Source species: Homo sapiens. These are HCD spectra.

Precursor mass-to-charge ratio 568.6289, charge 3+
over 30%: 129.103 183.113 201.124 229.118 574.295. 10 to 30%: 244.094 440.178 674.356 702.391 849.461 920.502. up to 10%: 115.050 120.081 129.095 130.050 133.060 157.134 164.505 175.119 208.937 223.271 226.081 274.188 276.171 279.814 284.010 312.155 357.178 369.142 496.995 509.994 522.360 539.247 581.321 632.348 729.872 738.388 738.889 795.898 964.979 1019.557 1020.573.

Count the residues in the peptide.
16 residues.

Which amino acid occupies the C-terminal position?
Arginine (R).

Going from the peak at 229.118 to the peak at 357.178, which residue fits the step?
The separation is 128.060, consistent with glutamine (Q) at residue mass 128.059.

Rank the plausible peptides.
1. LDQGEAAVAFKPTSNR | almost certain

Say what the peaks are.
175.12 y1
574.30 y5
702.39 y6
849.46 y7
920.50 y8
1019.56 y9
581.32 y11²⁺
674.36 y13²⁺
738.39 y14²⁺
795.90 y15²⁺
229.12 b2
357.18 b3
729.87 y14-NH3²⁺
201.12 a2
244.09 DQ internal
276.17 FK internal
120.08 immonium F
738.89 y14²⁺ isotope

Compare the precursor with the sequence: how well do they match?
+0.6 ppm, based on a calculated m/z of 568.6286.

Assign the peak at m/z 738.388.
m/z 738.388, ion y14²⁺, the last 14 residues (QGEAAVAFKPTSNR), charge 2+.

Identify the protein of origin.
Epidermal growth factor receptor kinase substrate 8 (EPS8, Q12929), residues 504 to 519.